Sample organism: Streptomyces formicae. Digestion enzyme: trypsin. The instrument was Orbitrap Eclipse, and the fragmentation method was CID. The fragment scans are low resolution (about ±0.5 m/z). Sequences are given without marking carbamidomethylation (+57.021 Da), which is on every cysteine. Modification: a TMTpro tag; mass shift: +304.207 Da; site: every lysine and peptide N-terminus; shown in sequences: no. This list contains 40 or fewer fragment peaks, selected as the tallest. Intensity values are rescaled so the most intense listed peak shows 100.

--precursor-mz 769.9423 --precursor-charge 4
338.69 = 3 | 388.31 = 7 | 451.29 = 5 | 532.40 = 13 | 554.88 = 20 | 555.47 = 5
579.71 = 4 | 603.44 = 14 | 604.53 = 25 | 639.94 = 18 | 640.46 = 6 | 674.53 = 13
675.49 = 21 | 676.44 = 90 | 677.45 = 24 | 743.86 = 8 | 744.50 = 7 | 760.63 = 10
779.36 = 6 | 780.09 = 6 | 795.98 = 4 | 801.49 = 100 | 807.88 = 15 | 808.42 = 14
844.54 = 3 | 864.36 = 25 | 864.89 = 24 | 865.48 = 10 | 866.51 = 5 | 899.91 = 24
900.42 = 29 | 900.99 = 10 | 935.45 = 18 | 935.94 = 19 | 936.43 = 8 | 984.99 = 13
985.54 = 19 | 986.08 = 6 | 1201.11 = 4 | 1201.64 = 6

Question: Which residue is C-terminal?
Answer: Lysine, written K.

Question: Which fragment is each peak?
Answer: y4 676.44, b14(2+) 900.42, b13(2+) 864.36, y6(2+) 604.53, y4 isotope 677.45, y8(2+) 675.49, y5(2+) 554.88, b15(2+) 935.94, y7(2+) 639.94, b12(2+) 807.88, b16(2+) 984.99, y10(2+) 760.63, b10(2+) 743.86, b11(2+) 779.36, y1 451.29, b17(2+) 1201.11, y11(2+) 795.98, y4(2+) 338.69

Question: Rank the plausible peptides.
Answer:
1) IYDAVYEAQEAGIAAVKPGAK, secure, 99%

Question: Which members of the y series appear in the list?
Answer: y1, y4, y5, y6, y7, y8, y10 and y11.